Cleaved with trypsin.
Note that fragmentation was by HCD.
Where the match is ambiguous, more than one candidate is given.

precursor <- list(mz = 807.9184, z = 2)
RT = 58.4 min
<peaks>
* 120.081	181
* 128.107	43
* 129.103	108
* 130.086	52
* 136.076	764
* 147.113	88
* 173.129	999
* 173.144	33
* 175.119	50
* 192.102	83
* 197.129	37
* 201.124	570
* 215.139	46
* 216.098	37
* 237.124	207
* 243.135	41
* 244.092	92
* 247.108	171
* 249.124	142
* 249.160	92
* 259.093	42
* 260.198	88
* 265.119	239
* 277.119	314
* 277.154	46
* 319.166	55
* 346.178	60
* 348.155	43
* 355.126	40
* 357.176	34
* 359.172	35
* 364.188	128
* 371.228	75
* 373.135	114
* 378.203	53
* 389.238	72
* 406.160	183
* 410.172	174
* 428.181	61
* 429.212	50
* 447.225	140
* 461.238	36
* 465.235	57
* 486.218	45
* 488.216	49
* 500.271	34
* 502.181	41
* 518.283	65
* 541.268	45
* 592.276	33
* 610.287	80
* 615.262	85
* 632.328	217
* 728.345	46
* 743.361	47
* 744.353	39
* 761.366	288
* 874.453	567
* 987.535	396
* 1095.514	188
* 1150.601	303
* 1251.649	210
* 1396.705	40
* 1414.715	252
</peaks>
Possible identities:
1. TVYTYILENEELK (prob. 99%)
Mods: none; Molecular formula: C74H115N15O25; Calculated mass: 1613.8189 Da; Matched intensity: 81%; Backbone bonds with an ion: 11 of 12; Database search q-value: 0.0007
Ion assignments: a2 at 173.129 | immonium Y at 136.076 | b2 at 201.124 | y7 at 874.453 | y8 at 987.535 | y9 at 1150.601 | y6 at 761.366 | y11 at 1414.715 | int YT at 265.119 | y5 at 632.328 | y10 at 1251.649 | int YT-CO at 237.124 | int YTY-H2O at 410.172 | int YT-H2O at 247.108 | b4-H2O at 447.225 | b3 at 364.188 | int ENE at 373.135 | y1-H2O at 129.103 | int YI-CO at 249.160 | int EN at 244.092 | y2 at 260.198 | y1 at 147.113 | b5-H2O at 610.287 | y3-H2O at 371.228 | y3 at 389.238 | y4 at 518.283 | int YTY at 428.181 | b3-H2O at 346.178 | b4 at 465.235 | int TYI at 378.203 | y1-NH3 at 130.086 | y6-H2O at 743.361 | int YI at 277.154 | int LE-CO at 215.139 | int YTYI at 541.268 | int LENE at 486.218 | int EE at 259.093 | int ENEE at 502.181 | int LE at 243.135 | y11-H2O at 1396.705 | int ENE-H2O at 355.126 | int EN-CO at 216.098 | y4-H2O at 500.271 | int LEN at 357.176